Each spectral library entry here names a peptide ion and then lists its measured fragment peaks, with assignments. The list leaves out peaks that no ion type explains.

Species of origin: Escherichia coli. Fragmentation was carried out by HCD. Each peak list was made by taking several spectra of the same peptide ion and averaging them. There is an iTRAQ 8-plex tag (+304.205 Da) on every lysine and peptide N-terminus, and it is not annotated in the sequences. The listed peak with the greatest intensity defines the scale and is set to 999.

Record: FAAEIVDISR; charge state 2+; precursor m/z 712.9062
102.0558 176 Imm-E
158.0933 170 y1-NH3
175.1201 728 y1
245.1258 215 y2-NH3
305.2110 337 cleaved tag
375.2375 999 y3
424.2849 183 a1
452.2788 536 b1
523.3181 213 b2
702.4202 198 y6
723.3984 281 b4
902.5008 236 y8
973.5388 486 y9
Certainty: very high

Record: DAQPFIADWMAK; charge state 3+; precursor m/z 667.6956
101.0718 139 Imm-Q
104.0538 171 Imm-M
159.0928 922 Imm-W
305.2115 296 cleaved tag
420.2399 272 b1
451.3180 999 y1
491.2759 253 b2
522.3572 476 y2
619.3367 908 b3
653.4009 213 y3
863.4580 232 b5
1162.6064 185 b8
Certainty: very high

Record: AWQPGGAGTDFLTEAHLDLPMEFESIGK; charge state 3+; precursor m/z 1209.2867
110.0722 848 Imm-H
251.1515 89 int(HL)
305.2103 175 cleaved tag
358.1453 96 int(PME)
366.1798 141 int(HLD)
376.2488 957 b1
437.2176 89 int(AHLD)
451.3188 196 y1
508.3397 487 y2
534.3356 201 a2
562.3300 401 b2
621.4242 108 y3
662.3951 137 a3
690.3889 999 b3
708.4573 185 y4
972.5095 147 b7
984.5750 93 y6
1086.5443 185 b18++
1245.6266 164 b10
1341.7100 363 y9
1392.6921 89 b11
1454.7925 98 y10
1569.8164 119 y11
1806.9104 89 b15
Certainty: very high

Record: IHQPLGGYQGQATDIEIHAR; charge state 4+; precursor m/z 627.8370
101.0717 353 Imm-Q
110.0720 999 Imm-H
136.0764 583 Imm-Y
166.1024 737 y4+++
175.1199 486 y1
304.1631 289 y5-H2O++
305.2109 252 cleaved tag
342.2109 282 b3++
418.2961 431 b1
496.3033 145 y4
504.3027 274 b7++
555.3600 255 b2
625.3467 146 y5
683.4149 191 b3
738.4299 150 y6
853.4577 129 y7
954.5010 134 y8
Certainty: very high

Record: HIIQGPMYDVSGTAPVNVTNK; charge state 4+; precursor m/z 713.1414
110.0723 478 Imm-H
136.0767 287 Imm-Y
169.1346 495 int(PV-CO)
187.1090 224 int(VS)
197.1297 299 int(PV)
221.6393 136 b1++
278.1817 139 b2++
305.2112 255 cleaved tag
311.1733 457 int(PVN)
427.2649 228 b5++
442.2719 556 b1
451.3184 595 y1
475.7928 233 b6++
541.3124 341 b7++
555.3576 364 b2
565.3626 302 y2
666.4116 621 y3
668.4418 298 b3
680.3584 999 b9++
729.8932 136 b10++
796.5010 285 b4
853.5246 172 b5
879.5262 195 y5
1075.6482 162 y7
Certainty: very high